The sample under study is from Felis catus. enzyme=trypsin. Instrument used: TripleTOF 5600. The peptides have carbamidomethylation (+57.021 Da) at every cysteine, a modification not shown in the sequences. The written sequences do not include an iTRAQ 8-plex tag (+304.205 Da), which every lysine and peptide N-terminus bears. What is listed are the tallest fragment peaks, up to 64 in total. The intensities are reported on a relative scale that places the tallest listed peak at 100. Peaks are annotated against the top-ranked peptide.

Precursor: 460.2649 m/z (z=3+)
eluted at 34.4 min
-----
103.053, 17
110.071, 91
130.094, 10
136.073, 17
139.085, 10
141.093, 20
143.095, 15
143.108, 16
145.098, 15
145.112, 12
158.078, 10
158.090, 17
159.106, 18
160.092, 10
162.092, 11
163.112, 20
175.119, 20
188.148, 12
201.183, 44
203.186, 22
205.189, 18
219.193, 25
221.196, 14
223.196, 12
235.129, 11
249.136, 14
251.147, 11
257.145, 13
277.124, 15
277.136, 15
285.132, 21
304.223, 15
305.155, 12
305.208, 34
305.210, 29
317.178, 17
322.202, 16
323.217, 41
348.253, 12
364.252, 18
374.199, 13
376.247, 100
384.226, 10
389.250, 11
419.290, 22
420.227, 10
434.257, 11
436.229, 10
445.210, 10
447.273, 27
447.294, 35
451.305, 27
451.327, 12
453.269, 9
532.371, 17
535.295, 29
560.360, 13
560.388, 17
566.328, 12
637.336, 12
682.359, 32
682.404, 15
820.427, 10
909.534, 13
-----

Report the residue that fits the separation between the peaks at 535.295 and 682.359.
The residue matching the gap of 147.064 is phenylalanine (F), residue mass 147.068.

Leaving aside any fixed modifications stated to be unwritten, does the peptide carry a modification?
None.

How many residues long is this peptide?
The peptide is 9 residues long.

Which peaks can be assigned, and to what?
immonium H 110.071
y1-NH3 158.090
y1 175.119
y2-NH3 305.155
cleaved tag 305.210
a1 348.253
b1 376.247
a2 419.290
y3 436.229
b2 447.294
a3 532.371
y4 535.295
b3 560.360
y5 682.359

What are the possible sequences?
- AALHFVNFR	99%

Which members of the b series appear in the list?
b1, b2 and b3.

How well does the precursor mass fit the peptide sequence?
The m/z calculates to 460.2681, so the error is -6.9 ppm.

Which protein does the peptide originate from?
Retinoic acid receptor responder 1 (RARRES1, A0ABI7WX26), residues 199 to 207.